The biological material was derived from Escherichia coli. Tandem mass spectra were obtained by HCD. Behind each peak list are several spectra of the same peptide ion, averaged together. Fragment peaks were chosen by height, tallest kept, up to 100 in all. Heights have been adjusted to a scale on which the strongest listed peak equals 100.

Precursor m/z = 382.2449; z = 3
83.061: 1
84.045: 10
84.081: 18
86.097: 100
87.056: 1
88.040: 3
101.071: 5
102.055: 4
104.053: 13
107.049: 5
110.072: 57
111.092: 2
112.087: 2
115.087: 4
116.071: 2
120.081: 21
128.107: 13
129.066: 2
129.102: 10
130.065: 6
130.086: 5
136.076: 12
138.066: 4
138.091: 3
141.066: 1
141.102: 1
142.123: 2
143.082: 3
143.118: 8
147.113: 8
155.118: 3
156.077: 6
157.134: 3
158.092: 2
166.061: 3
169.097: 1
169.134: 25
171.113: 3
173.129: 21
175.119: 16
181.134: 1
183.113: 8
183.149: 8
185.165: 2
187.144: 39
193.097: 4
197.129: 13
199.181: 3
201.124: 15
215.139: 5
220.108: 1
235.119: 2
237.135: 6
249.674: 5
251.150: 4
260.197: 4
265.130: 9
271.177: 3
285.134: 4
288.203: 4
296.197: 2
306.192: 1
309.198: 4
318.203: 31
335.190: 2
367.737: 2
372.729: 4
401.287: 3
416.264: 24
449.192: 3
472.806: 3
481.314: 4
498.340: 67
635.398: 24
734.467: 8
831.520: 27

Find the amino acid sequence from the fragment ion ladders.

Precursor: m/z 382.2449; charge: 3+; neutral mass: 1143.713 Da.

y series, C-terminal residue first, counted from water plus a proton (19.018):
y1 175.119: +156.101 = R
y2 288.203: +113.084 = L/I
y3 401.287: +113.084 = L/I
y4 498.340: +97.053 = P
y5 635.398: +137.058 = H
y6 734.467: +99.069 = V
y7 831.520: +97.053 = P
End of the y ladder to MH+: 313.20 = a gap, left open

Putting the steps together: [313.20]PVHPLLR. This is not a full sequence. Mass does not tell L from I, so L stands for either.

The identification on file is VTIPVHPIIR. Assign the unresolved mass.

313.20 = VTI (calculated 313.200)
Calculated mass 1143.713 Da; observed 1143.713 Da.

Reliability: secure
Matched peaks:
- 175.119: y1 +R
- 288.203: y2 +I
- 401.287: y3 +I
- 498.340: y4 +P
- 249.674: y4²⁺
- 635.398: y5 +H
- 318.203: y5²⁺
- 734.467: y6 +V
- 367.737: y6²⁺
- 831.520: y7 +P
- 416.264: y7²⁺
- 472.806: y8²⁺ +I
- 201.124: b2 +VT
- 158.092: y1-NH3
- 271.177: y2-NH3
- 481.314: y4-NH3
- 183.113: b2-H2O
- 296.197: b3-H2O
- 173.129: a2
- 169.134: PV-CO internal
- 187.144: TI-CO internal
- 197.129: PV internal
- 215.139: TI internal
- 235.119: HP internal
- 237.135: VH internal
- 86.097: immonium L/I
- 110.072: immonium H
- 112.087: immonium R-NH3